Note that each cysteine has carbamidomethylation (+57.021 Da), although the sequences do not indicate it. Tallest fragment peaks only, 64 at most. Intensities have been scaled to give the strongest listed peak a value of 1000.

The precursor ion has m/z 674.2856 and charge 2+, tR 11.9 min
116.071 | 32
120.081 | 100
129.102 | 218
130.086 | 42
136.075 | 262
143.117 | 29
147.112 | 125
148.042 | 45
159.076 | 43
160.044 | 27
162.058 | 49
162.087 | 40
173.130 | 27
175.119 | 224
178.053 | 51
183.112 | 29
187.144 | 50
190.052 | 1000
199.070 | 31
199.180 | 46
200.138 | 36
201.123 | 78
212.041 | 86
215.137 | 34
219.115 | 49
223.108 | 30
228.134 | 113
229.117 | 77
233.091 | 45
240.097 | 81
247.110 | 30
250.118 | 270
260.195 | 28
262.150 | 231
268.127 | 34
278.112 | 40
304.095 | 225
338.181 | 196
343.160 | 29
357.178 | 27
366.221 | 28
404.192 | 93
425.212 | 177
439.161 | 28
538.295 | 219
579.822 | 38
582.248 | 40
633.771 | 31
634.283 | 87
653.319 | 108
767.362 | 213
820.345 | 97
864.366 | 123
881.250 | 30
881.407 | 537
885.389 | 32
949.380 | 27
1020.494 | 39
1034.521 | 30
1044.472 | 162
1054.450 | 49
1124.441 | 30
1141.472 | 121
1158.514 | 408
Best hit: [+42.0106]-M[+15.9949]NYNNDLYSR (near certain, 99%)
Modifications: acetylation on the N-terminus and oxidation on M1
Precursor error: +0.4 ppm
Share of listed intensity explained: 64%
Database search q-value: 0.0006
Protein: Uncharacterized protein (DDB_G0272995, Q558Z1)
Organism: Dictyostelium discoideum
Precursor neutral mass: 1346.557 Da
Residues whose order the peaks leave open: none
Fragment ions:
b1 190.052
y7 881.407
y9 1158.514
NY-CO internal 250.118
immonium Y 136.075
y2 262.150
b2 304.095
y1 175.119
y4 538.295
y6 767.362
y3 425.212
y8 1044.472
y5 653.319
b2-CH4SO 240.097
DL-CO internal 201.123
DL internal 229.117
a1 162.058
NY internal 278.112
NDL internal 343.160
a3 439.161

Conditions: Organisms in this study: Dictyostelium discoideum and Salmonella enterica subsp. enterica serovar Typhimurium str. 14028S. Vacuole-enriched fractions run on NuPAGE 4-12% gel, each lane cut into 10 slices, reduced, alkylated, in-gel trypsin digestion, C18 desalting; nano-LC (EASY-nLC 1000, 15 cm C18, 30 min gradient) on Q Exactive Plus, DDA top-10 HCD. Sample conditions: fraction: gel slice 1. Digestion protease: trypsin. The peptide ions were fragmented by HCD.